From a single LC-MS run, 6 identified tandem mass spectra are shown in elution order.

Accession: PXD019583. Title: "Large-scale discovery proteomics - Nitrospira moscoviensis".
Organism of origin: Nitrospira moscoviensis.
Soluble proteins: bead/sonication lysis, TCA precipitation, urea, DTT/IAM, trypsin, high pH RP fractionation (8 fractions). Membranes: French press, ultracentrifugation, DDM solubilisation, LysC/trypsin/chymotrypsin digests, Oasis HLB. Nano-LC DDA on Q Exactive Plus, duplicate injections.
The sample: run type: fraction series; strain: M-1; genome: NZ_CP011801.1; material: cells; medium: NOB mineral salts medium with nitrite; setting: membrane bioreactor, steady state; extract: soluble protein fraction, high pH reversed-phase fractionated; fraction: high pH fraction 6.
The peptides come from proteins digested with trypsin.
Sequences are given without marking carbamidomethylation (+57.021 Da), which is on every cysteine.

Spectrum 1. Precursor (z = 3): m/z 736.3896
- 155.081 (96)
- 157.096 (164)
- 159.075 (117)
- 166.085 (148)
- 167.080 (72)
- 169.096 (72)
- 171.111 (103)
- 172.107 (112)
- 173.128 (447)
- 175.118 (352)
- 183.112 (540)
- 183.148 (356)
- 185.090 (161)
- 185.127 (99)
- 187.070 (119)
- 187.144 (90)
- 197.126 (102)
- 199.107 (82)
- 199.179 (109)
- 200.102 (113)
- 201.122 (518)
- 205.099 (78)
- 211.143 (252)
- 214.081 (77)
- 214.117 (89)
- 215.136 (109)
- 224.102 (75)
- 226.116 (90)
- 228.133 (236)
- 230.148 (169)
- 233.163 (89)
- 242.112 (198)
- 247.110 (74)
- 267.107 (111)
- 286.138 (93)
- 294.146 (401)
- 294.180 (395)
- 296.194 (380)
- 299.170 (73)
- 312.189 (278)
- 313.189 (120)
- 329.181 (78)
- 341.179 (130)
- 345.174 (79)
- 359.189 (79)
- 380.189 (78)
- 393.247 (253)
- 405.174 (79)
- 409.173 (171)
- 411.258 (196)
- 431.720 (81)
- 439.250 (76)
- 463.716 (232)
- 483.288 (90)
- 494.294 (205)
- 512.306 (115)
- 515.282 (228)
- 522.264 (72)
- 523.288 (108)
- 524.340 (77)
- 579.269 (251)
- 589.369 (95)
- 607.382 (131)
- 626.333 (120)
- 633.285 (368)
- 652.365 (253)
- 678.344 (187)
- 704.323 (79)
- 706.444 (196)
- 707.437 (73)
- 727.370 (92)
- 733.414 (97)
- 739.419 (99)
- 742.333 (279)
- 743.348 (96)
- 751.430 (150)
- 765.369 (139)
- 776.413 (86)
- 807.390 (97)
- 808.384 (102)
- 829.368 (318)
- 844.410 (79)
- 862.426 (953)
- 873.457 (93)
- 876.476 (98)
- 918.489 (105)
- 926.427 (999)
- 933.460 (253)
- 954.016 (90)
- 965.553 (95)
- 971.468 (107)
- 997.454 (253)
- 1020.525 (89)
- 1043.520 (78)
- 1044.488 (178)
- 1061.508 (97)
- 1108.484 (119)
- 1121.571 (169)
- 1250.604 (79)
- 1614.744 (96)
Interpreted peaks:
| m/z | ion |
|---|---|
| 173.128 | a2+ |
| 183.112 | b2-H2O+ |
| 201.122 | b2+ |
| 230.148 | y2-CH4SO+ |
| 286.138 | int GLD |
| 294.146 | y2+ |
| 294.180 | int TLP-H2O |
| 296.194 | b3-H2O+ |
| 299.170 | int VQA |
| 312.189 | int TLP |
| 329.181 | int TVQ |
| 345.174 | y3-CH4SO+ |
| 359.189 | int TVTG |
| 393.247 | b4-H2O+ |
| 405.174 | int PSYG |
| 409.173 | y3+ |
| 411.258 | b4+ |
| 463.716 | y8++ |
| 512.306 | int PLTVT |
| 515.282 | y5-CH4SO+ |
| 522.264 | y4+ |
| 524.340 | b5+ |
| 579.269 | y5+ |
| 607.382 | b6-H2O+ |
| 633.285 | int PSYGLD |
| 678.344 | y6-CH4SO+ |
| 706.444 | b7-H2O+ |
| 742.333 | y6+ |
| 765.369 | y7-CH4SO+ |
| 829.368 | y7+ |
| 862.426 | y8-CH4SO+ |
| 926.427 | y8+ |
| 933.460 | y9-CH4SO+ |
| 965.553 | b10-H2O+ |
| 997.454 | y9+ |
| 1108.484 | y10-NH3+ |
Assignment: VTLPLTVTGTVQAPSYGLDM(ox)K 99%
Observed mass: 2206.147 Da

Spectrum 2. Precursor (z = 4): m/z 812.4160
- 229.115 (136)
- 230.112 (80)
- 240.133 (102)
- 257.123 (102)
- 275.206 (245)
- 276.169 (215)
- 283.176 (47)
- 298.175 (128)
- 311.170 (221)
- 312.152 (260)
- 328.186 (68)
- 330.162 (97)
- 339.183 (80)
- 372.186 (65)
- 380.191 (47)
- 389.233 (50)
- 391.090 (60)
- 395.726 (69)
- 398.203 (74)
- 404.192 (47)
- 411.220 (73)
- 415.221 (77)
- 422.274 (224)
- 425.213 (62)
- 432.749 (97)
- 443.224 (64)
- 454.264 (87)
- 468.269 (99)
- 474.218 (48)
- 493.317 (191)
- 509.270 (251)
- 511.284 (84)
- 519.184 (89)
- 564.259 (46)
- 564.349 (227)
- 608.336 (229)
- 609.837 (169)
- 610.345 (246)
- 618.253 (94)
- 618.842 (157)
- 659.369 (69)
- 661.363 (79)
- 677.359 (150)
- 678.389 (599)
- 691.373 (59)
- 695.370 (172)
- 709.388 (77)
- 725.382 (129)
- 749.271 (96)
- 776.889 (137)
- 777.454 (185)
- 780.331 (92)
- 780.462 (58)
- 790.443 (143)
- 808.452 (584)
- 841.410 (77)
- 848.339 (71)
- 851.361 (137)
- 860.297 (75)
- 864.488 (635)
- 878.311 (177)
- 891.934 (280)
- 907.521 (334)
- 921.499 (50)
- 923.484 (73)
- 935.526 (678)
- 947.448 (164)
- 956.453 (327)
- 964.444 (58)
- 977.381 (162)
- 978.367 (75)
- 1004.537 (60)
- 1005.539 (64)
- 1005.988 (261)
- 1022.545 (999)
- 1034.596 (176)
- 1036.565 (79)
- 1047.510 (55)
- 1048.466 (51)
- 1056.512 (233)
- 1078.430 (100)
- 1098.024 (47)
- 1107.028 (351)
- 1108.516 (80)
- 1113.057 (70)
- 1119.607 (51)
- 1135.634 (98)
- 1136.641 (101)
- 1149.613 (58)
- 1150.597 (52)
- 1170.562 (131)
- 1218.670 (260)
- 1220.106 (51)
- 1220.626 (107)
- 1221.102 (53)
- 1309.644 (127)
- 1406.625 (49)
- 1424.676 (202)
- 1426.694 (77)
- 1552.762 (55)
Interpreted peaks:
| m/z | ion |
|---|---|
| 229.115 | int DL |
| 257.123 | int NAA |
| 275.206 | y2+ |
| 276.169 | int FK |
| 298.175 | b3+ |
| 311.170 | int PNV |
| 312.152 | int DLT-H2O |
| 328.186 | int LVD |
| 330.162 | int DLT |
| 372.186 | int ASVN |
| 389.233 | y7++ |
| 391.090 | int DCD |
| 398.203 | int PNVS |
| 404.192 | int NAAF |
| 422.274 | y3+ |
| 432.749 | y8++ |
| 468.269 | y9++ |
| 474.218 | int TEKD |
| 509.270 | b5+ |
| 511.284 | int PNVSL |
| 519.184 | int KDCD |
| 564.349 | y5+ |
| 608.336 | b6+ |
| 661.363 | y6-NH3+ |
| 677.359 | b7-H2O+ |
| 678.389 | y6+ |
| 695.370 | b7+ |
| 776.889 | y14++ |
| 777.454 | y7+ |
| 780.462 | a8+ |
| 790.443 | b8-H2O+ |
| 808.452 | b8+ |
| 841.410 | y15++ |
| 864.488 | y8+ |
| 891.934 | y16++ |
| 907.521 | b9+ |
| 935.526 | y9+ |
| 947.448 | y17-H2O++ |
| 956.453 | y17++ |
| 1004.537 | b10-H2O+ |
| 1005.539 | b10-H2O+ 13C |
| 1005.988 | y18++ |
| 1022.545 | b10+ |
| 1034.596 | y10+ |
| 1047.510 | y19-H2O++ |
| 1056.512 | y19++ |
| 1098.024 | b20-H2O++ |
| 1107.028 | b20++ |
| 1113.057 | y20++ |
| 1135.634 | b11+ |
| 1136.641 | b11+ 13C |
| 1149.613 | y11+ |
| 1170.562 | y21++ |
| 1218.670 | b12-H2O+ |
| 1220.106 | y22++ |
| 1309.644 | y12+ |
| 1424.676 | y13+ |
| 1552.762 | y14+ |
Assignment: VPTPNVSLVDLTVETEKDCDVASVNAAFKK 90% / PVTPNVSLVDLTVETEKDCDVASVNAAFKK 10%
These differ by one swap of neighbours.
Observed mass: 3245.635 Da

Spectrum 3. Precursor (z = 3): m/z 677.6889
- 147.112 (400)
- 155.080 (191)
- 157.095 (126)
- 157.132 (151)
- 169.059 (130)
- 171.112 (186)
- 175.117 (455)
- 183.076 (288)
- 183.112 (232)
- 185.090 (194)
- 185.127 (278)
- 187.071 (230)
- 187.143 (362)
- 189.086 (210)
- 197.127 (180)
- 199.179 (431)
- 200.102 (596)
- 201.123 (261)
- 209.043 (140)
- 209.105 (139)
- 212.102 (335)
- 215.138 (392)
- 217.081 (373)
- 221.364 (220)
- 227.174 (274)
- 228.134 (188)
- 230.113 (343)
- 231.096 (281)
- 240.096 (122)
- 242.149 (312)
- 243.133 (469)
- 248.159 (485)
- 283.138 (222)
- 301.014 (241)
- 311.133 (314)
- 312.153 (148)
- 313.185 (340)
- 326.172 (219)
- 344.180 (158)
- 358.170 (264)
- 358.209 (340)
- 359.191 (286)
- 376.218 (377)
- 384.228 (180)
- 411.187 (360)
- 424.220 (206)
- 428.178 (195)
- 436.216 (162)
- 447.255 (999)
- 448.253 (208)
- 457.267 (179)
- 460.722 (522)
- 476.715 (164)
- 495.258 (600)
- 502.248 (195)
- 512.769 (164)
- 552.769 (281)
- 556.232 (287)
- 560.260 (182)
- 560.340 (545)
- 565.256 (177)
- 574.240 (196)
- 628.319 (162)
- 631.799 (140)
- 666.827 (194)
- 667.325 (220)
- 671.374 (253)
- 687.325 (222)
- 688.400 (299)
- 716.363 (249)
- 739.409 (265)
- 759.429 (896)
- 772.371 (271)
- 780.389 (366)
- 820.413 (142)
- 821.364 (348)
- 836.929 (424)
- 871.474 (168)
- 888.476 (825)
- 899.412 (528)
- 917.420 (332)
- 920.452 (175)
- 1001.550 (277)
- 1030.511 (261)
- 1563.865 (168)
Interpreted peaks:
| m/z | ion |
|---|---|
| 147.112 | y1+ |
| 189.086 | a2+ |
| 217.081 | b2+ |
| 248.159 | y2+ |
| 313.185 | int AQL |
| 326.172 | int LTE-H2O |
| 344.180 | int LTE |
| 358.170 | int TQQ |
| 358.209 | y3-H2O+ |
| 359.191 | y3-NH3+ |
| 376.218 | y3+ |
| 428.178 | b4-H2O+ |
| 447.255 | y4+ |
| 457.267 | int LTEL |
| 556.232 | b5-H2O+ |
| 560.340 | y5+ |
| 574.240 | b5+ |
| 671.374 | y6-NH3+ |
| 687.325 | b6+ |
| 688.400 | y6+ |
| 759.429 | y7+ |
| 888.476 | y8+ |
| 899.412 | b8-H2O+ |
| 917.420 | b8+ |
| 1001.550 | y9+ |
| 1030.511 | b9+ |
Assignment: SETQQLTELLEAQLAQTK 99%
Observed mass: 2030.045 Da

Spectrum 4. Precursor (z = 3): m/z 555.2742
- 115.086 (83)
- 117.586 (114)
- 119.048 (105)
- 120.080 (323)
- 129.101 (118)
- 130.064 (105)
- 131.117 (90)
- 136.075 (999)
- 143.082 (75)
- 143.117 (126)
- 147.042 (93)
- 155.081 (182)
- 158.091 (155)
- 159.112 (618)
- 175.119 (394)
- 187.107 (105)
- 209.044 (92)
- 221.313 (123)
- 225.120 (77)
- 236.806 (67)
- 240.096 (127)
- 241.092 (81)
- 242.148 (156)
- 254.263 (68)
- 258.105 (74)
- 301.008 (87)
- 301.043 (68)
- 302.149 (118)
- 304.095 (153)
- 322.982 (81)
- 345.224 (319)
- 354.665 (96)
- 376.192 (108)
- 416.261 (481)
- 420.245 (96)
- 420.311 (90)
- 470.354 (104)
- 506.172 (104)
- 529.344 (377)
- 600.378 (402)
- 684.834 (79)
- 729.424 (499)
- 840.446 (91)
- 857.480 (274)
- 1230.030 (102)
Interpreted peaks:
| m/z | ion |
|---|---|
| 158.091 | y1-NH3+ |
| 175.119 | y1+ |
| 242.148 | int LQ |
| 304.095 | b3+ |
| 345.224 | y3+ |
| 416.261 | y4+ |
| 506.172 | b5+ |
| 529.344 | y5+ |
| 600.378 | y6+ |
| 729.424 | y7+ |
| 857.480 | y8+ |
Assignment: MGDMASTLQEALAGIR 99%
Observed mass: 1662.801 Da

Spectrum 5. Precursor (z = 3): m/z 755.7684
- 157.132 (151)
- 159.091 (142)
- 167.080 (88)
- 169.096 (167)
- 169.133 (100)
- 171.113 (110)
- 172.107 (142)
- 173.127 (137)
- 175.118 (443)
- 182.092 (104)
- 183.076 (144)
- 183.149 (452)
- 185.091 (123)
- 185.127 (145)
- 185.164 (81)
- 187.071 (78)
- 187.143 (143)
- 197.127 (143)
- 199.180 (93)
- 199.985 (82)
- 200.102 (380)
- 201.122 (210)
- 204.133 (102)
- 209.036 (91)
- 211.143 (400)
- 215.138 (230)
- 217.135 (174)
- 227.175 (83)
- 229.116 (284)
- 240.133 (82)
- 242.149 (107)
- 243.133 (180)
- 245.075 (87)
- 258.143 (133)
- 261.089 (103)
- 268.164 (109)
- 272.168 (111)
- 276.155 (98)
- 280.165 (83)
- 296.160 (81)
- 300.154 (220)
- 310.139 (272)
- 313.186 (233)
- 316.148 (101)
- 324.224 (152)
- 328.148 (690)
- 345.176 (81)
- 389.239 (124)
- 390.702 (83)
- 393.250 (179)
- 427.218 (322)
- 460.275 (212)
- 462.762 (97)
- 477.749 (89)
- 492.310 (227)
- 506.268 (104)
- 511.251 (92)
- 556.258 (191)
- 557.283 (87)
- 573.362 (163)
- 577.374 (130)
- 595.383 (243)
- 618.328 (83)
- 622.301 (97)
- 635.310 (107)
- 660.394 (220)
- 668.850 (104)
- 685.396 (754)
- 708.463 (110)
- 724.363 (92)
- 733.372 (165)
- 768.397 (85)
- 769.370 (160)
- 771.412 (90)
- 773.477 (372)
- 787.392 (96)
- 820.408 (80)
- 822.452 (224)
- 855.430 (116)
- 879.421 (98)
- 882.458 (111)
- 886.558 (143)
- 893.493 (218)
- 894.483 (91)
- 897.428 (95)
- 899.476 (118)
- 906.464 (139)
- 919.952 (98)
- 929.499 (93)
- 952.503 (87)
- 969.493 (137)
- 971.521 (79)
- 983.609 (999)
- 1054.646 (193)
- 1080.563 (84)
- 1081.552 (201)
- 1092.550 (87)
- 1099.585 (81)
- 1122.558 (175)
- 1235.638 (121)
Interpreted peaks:
| m/z | ion |
|---|---|
| 172.107 | a2+ |
| 182.092 | b2-H2O+ |
| 183.076 | b2-NH3+ |
| 200.102 | b2+ |
| 258.143 | y2-H2O+ |
| 276.155 | y2+ |
| 296.160 | b3-NH3+ |
| 313.186 | b3+ |
| 345.176 | int TDK |
| 389.239 | y3+ |
| 460.275 | y4+ |
| 492.310 | y9++ |
| 511.251 | b5-H2O+ |
| 573.362 | y5+ |
| 595.383 | int PLLSLA |
| 660.394 | y6+ |
| 768.397 | b7-H2O+ |
| 769.370 | b7-NH3+ |
| 773.477 | y7+ |
| 882.458 | b8-NH3+ |
| 886.558 | y8+ |
| 899.476 | b8+ |
| 952.503 | b9-H2O+ |
| 983.609 | y9+ |
| 1054.646 | y10+ |
| 1080.563 | b10-H2O+ |
| 1081.552 | b10-NH3+ |
Assignment: QALTDKEIAQLAPLLSLALEK 99%
Observed mass: 2264.283 Da

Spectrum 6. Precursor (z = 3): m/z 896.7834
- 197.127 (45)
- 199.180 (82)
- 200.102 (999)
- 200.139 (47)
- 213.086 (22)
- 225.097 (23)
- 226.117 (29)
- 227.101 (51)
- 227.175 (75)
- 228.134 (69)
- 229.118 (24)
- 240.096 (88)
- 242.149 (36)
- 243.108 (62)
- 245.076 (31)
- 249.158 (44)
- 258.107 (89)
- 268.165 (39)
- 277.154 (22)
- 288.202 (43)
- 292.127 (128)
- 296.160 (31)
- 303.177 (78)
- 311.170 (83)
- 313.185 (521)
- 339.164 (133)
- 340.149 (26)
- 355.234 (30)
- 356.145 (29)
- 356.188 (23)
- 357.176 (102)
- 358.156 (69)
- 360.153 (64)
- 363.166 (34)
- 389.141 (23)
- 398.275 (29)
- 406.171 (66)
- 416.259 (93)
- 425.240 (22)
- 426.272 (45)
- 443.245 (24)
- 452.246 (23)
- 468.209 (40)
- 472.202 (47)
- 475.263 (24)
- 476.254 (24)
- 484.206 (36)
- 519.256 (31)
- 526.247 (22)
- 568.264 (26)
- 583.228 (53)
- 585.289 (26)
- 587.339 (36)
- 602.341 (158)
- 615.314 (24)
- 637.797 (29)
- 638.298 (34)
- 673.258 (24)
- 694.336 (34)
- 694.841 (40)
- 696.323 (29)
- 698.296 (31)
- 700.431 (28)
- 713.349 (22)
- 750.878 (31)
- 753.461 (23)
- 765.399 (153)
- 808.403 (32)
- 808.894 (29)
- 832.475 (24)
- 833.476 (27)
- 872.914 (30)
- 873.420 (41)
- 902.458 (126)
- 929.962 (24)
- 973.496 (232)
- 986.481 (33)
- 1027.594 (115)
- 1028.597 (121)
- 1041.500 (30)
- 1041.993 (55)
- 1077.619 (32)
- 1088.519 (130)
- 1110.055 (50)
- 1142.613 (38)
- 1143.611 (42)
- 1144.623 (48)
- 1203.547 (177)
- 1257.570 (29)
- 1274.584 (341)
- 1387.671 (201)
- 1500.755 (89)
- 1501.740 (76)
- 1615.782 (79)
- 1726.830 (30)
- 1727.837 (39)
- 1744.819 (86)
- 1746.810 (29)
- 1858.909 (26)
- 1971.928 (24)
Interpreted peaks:
| m/z | ion |
|---|---|
| 199.180 | int LL-CO |
| 200.102 | b2+ |
| 200.139 | int NL-CO |
| 227.175 | int LL |
| 228.134 | int NL |
| 229.118 | int DL |
| 242.149 | int QL |
| 243.108 | int QN |
| 245.076 | int ED |
| 249.158 | int LY-CO |
| 277.154 | int LY |
| 292.127 | int YQ |
| 296.160 | b3-NH3+ |
| 303.177 | y2+ |
| 313.185 | b3+ |
| 339.164 | int NLE-H2O |
| 340.149 | int LED-H2O |
| 355.234 | int QLL |
| 357.176 | int NLE |
| 358.156 | int LED |
| 398.275 | a4+ |
| 406.171 | int YQN |
| 416.259 | y3+ |
| 426.272 | b4+ |
| 472.202 | int NLED |
| 519.256 | int LYQN |
| 602.341 | y4+ |
| 637.797 | y10++ |
| 638.298 | y10++ 13C |
| 694.336 | y11++ |
| 694.841 | y11++ 13C |
| 750.878 | y12++ |
| 765.399 | y5+ |
| 808.403 | y13++ |
| 872.914 | y14++ |
| 873.420 | y14++ 13C |
| 902.458 | y6+ |
| 973.496 | y7+ |
| 986.481 | y16++ |
| 1041.500 | y17-H2O++ |
| 1041.993 | y17-NH3++ |
| 1088.519 | y8+ |
| 1203.547 | y9+ |
| 1257.570 | y10-NH3+ |
| 1274.584 | y10+ |
| 1387.671 | y11+ |
| 1500.755 | y12+ |
| 1615.782 | y13+ |
| 1726.830 | y14-H2O+ |
| 1727.837 | y14-H2O+ 13C |
| 1744.819 | y14+ |
| 1971.928 | y16+ |
Assignment: AQLLYQNLEDLLADDAHYWLQR 99%
Observed mass: 2687.328 Da